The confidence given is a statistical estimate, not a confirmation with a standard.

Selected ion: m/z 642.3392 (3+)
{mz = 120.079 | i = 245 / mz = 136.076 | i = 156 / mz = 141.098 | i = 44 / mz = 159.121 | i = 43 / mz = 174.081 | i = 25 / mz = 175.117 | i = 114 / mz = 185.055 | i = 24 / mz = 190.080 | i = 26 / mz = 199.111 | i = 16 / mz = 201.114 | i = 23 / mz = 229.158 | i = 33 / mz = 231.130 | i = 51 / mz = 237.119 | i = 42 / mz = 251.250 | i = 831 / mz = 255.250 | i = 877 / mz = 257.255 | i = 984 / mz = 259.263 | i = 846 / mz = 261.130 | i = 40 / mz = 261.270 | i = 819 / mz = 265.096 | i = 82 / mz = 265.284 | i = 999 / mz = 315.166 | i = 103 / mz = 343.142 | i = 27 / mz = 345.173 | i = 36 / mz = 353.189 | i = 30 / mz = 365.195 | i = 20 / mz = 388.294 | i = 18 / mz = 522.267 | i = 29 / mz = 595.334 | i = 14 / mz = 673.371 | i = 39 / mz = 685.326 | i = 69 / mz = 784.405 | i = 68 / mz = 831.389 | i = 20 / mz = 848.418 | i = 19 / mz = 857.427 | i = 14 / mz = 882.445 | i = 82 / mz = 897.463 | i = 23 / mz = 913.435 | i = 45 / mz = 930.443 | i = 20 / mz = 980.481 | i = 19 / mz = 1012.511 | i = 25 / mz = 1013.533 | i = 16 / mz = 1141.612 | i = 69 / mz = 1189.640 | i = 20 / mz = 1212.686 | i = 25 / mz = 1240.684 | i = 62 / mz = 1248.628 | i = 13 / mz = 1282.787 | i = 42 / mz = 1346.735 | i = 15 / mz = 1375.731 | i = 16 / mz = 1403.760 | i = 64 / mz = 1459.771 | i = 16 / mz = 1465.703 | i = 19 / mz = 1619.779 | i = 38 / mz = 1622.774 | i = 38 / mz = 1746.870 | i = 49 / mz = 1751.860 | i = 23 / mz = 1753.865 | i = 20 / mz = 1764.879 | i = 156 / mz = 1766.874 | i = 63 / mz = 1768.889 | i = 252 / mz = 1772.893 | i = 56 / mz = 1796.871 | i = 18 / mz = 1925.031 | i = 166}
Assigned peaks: {"120.079": "F immonium", "136.076": "Y immonium", "175.117": "y1", "522.267": "y4", "673.371": "y8^2", "685.326": "y5", "784.405": "y6", "913.435": "y7", "1141.612": "b4", "1212.686": "a5", "1240.684": "b5", "1403.760": "b6"}
Putative IDs:
* [TMTpro]-C[Carbamidomethyl]DK[TMTpro]EVYFAER - high, 90%
Modified residues: a TMTpro tag on the N-terminus, carbamidomethylation on C1 and a TMTpro tag on K3; Error: -2.7 ppm; Intensity explained: 12%; Precursor neutral mass: 1923.996 Da; Residues the ladder does not order: C1-D2, F7-E9

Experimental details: Sample origin: Cricetulus griseus. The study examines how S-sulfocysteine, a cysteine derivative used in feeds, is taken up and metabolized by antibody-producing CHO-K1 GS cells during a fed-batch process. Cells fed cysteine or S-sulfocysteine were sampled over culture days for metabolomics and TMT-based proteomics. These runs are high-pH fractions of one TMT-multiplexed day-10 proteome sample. Conditions of this sample: run type: fraction series; strain: CHO-K1 GS; material: cells; extract: tryptic peptides, high pH reversed-phase fraction; fraction: fraction 3. Proteins were subjected to digestion with trypsin. Acquired on timsTOF Pro.